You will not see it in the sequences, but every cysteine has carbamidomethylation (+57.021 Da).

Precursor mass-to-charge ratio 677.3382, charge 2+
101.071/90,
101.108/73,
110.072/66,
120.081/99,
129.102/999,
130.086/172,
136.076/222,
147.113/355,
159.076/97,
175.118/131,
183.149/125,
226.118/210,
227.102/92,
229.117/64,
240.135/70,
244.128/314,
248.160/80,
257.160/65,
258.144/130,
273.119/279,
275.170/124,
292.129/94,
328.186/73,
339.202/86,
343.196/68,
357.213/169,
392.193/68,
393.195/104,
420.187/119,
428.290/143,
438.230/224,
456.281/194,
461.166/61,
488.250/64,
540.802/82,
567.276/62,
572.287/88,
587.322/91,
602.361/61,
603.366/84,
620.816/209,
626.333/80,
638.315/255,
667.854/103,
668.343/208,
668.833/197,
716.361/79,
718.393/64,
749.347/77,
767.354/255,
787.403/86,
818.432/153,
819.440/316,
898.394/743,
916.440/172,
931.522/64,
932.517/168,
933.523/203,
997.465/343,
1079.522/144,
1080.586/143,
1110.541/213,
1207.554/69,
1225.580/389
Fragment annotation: 147.113 = y1 +K; 275.170 = y2 +Q; 438.230 = y3 +Y; 567.276 = y4 +E; 638.315 = y5 +A; 767.354 = y6 +E; 898.394 = y7 +M; 997.465 = y8 +V; 1110.541 = y9 +L; 1225.580 = y10 +D; 244.128 = b2 +KD; 357.213 = b3 +L; 456.281 = b4 +V; 587.322 = b5 +M; 716.361 = b6 +E; 787.403 = b7 +A; 916.440 = b8 +E; 1207.554 = b10 +YQ; 129.102 = y1-18; 130.086 = y1-17; 257.160 = y2-18; 258.144 = y2-17; 749.347 = y6-18; 226.118 = b2-18; 227.102 = b2-17; 339.202 = b3-18; 101.108 = a1; 668.833 = precursor-17^2; 229.117 = internal-DL; 292.129 = internal-YQ; 328.186 = internal-DLV; 461.166 = internal-MEAE; 101.071 = Q immonium; 136.076 = Y immonium
Likeliest peptide: KDLVMEAEYQK (very strong, 99%)
Modified residues: none; Chemical formula: C59H96N14O20S; Theoretical neutral mass: 1352.6646 Da; Error: -2.0 ppm; Share of listed intensity explained: 65%; Order taken from the database: none

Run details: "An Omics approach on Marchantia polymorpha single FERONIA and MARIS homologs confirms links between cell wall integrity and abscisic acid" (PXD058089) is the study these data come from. The sample was taken from Marchantia polymorpha. Conditions of this sample: run type: fraction series; material: thallus with rhizoids; pooled conditions: Tak-1, Tak-2, Mpfer-1, Mpmri-1; extract: strong cation exchange fractionation; fraction: SCX fraction 7. The digestion used trypsin. Run on Q Exactive Plus, fragmented with HCD.